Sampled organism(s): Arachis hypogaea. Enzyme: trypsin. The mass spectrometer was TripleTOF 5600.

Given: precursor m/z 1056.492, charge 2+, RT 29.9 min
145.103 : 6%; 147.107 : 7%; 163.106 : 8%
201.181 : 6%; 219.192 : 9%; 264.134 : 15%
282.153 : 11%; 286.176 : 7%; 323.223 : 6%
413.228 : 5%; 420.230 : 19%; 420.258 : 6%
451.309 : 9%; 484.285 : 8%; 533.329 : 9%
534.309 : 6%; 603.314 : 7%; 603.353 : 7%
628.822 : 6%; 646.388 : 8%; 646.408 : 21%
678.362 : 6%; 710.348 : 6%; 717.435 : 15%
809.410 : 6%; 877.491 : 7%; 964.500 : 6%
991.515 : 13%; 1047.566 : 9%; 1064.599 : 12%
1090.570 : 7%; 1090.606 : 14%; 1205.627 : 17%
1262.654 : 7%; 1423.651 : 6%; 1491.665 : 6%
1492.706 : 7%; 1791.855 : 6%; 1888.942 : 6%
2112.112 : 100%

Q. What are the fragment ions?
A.
y3-H2O: 286.176
b2: 533.329
b3: 646.408
b4: 717.435
b5: 877.491
b6: 991.515
b7: 1090.570
b8: 1205.627
b9: 1262.654
b11-H2O: 1491.665
b11-NH3: 1492.706
b14-NH3: 1791.855

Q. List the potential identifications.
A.
1. [+304.2054]-DILAC[+57.0215]NVDGC[+57.0215]SPTTLAT (prob. 99%)

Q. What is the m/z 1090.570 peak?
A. Peak m/z 1090.570 -> b7: the first 7 residues (DILACNV), charge 1+.

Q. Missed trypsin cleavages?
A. None.

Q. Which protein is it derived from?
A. Purple acid phosphatase (Ahy_B03g062693, A0A444ZV18), residues 599 to 615.